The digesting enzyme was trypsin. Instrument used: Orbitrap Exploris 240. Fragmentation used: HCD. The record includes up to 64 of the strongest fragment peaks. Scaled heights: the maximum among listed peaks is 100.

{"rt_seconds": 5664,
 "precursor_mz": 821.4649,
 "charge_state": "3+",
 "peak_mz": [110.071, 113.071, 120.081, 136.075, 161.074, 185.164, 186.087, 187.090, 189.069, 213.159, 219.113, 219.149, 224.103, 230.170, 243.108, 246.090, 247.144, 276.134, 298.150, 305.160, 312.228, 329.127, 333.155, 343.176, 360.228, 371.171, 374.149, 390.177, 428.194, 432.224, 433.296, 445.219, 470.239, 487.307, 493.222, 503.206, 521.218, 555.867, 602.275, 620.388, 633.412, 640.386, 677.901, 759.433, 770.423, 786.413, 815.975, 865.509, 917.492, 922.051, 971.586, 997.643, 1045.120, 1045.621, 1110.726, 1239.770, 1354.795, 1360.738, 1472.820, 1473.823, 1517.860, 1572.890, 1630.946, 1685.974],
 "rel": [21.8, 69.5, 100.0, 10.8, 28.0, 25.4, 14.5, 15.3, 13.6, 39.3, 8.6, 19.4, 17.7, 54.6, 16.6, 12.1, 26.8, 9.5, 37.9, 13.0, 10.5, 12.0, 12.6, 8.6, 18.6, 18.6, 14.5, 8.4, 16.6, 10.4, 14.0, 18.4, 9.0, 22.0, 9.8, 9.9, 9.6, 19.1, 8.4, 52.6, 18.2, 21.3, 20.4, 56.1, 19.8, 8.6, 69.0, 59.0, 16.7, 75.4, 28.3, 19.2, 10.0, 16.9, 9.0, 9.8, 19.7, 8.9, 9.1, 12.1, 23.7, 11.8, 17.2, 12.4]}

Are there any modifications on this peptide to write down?
Yes, it bears a TMT 6/10/11-plex tag on K15 and a TMT 6/10/11-plex tag on K16.

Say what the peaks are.
- 640.386: y3
- 997.643: y4
- 1110.726: y5
- 555.867: y5++
- 1239.770: y6
- 620.388: y6++
- 1354.795: y7
- 677.901: y7++
- 1517.860: y8
- 759.433: y8++
- 1630.946: y9
- 815.975: y9++
- 865.509: y10++
- 922.051: y11++
- 971.586: y12++
- 1045.120: y13++
- 189.069: b2
- 246.090: b3
- 374.149: b5
- 521.218: b6
- 503.206: b6-H2O
- 602.275: b7-H2O
- 161.074: a2
- 493.222: a6
- 185.164: internal VL-CO
- 186.087: internal GGA
- 213.159: internal VL
- 219.113: internal AF
- 219.149: internal FV-CO
- 247.144: internal FV
- 276.134: internal GAF
- 312.228: internal VLV
- 333.155: internal GGAF
- 360.228: internal FVL
- 120.081: imm. F
- 136.075: imm. Y
- 230.170: intact tag
- 1045.621: y13++ 13C

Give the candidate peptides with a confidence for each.
GMGGAFVLVLYDEIK[TMT6plex]K[TMT6plex]YT, secure, 99%

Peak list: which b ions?
b2, b3, b5 and b6.

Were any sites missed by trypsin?
Cleavage was missed after K15 and K16, for a total of 2.